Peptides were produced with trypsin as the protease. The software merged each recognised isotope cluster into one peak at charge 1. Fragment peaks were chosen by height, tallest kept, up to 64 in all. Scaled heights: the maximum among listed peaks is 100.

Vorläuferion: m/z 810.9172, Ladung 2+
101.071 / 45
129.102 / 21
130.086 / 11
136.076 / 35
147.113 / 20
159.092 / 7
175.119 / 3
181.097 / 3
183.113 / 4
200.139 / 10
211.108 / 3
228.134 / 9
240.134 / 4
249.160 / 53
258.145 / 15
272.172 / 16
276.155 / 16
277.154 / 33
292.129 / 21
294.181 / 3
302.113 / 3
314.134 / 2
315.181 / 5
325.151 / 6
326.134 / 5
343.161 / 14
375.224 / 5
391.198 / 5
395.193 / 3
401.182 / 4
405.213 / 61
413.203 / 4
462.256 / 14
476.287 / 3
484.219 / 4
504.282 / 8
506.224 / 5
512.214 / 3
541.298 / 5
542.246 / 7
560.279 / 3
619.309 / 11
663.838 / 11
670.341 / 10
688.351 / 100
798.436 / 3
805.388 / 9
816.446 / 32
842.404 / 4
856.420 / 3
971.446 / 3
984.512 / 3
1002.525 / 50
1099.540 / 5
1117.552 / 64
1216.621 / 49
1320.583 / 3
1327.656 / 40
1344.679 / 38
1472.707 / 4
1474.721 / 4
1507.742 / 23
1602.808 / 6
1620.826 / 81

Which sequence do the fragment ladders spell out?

Precursor m/z = 810.9172, charge = 2+, neutral mass = 1619.820 Da.

Beginning at water plus a proton (19.018), read the y ions from the C-terminus:
y1 147.113: +128.095 = K
y2 276.155: +129.042 = E
y3 375.224: +99.069 = V
y4 462.256: +87.032 = S
y6 688.351: +226.095 = perhaps E + P (order unknown)
y7 816.446: +128.095 = K
y8 1002.525: +186.079 = W
y9 1117.552: +115.027 = D
y10 1216.621: +99.069 = V
y11 1344.679: +128.058 = Q
y12 1507.742: +163.063 = Y
From the final y ion to the whole peptide (MH+): 113.09 = L/I

b series | from N-terminus | start H+ (1.007):
b2 277.154: +276.147 = perhaps L/I + Y (order unknown)
b3 405.213: +128.059 = Q
b4 504.282: +99.069 = V
b5 619.309: +115.027 = D
b6 805.388: +186.079 = W
b 1474.721: +669.333 = an unassigned stretch
Difference between MH+ less water and the last b ion: 128.10 = K

From these steps alone: LYQVDWK[226.095 Da]SVEK. Any L could be I.

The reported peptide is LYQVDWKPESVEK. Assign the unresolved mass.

226.095: PE, 226.095 by calculation
Calculated mass 1619.820 Da; observed 1619.820 Da.

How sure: 99%
Fragment ions: 101.071 [immonium Q], 129.102 [y1-H2O], 130.086 [y1-NH3], 136.076 [immonium Y], 147.113 [y1], 159.092 [immonium W], 200.139 [QV-CO internal], 228.134 [QV internal], 249.160 [a2], 258.145 [y2-H2O], 276.155 [y2], 277.154 [b2], 292.129 [YQ internal], 302.113 [DW internal], 314.134 [PES internal], 315.181 [WK internal], 343.161 [QVD internal], 375.224 [y3], 391.198 [YQV internal], 401.182 [VDW internal], 405.213 [b3], 413.203 [PESV internal], 462.256 [y4], 476.287 [a4], 504.282 [b4], 506.224 [YQVD internal], 542.246 [PESVE internal], 619.309 [b5], 663.838 [y11-H2O²⁺], 670.341 [y6-H2O], 688.351 [y6], 798.436 [y7-H2O], 805.388 [b6], 816.446 [y7], 984.512 [y8-H2O], 1002.525 [y8], 1099.540 [y9-H2O], 1117.552 [y9], 1216.621 [y10], 1327.656 [b11-H2O], 1344.679 [y11], 1474.721 [b12], 1507.742 [y12], 1620.826 [p]